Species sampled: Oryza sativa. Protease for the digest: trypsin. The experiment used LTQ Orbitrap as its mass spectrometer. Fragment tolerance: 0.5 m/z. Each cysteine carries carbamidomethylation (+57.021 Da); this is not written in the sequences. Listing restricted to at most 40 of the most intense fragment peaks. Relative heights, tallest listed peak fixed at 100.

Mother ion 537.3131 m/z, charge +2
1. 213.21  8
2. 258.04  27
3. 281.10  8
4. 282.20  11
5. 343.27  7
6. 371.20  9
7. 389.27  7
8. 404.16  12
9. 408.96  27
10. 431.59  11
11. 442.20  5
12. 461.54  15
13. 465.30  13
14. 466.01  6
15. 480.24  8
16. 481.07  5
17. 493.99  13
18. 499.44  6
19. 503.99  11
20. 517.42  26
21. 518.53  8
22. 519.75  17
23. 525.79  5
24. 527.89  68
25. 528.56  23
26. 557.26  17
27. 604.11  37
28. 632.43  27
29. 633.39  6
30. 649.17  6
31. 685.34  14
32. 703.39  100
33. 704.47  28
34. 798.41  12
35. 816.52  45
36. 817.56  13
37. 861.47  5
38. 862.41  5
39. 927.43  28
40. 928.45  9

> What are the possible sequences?
SGLIADKLEK (99%)

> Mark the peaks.
ion	m/z
b3	258.04
b4	371.20
y3	389.27
y7²⁺	408.96
b5	442.20
y8²⁺	465.30
y9²⁺	493.99
y4	517.42
y4+i	518.53
p-H2O²⁺	527.89
b6	557.26
y5	632.43
y5+i	633.39
b7	685.34
y6	703.39
y6+i	704.47
b8	798.41
y7	816.52
y7+i	817.56
b9	927.43
b9+i	928.45

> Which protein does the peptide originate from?
Insulinase containing protein, expressed (LOC_Os03g21810, Q10LS9), residues 931 to 940 (not unique: other genes encoding it, 1).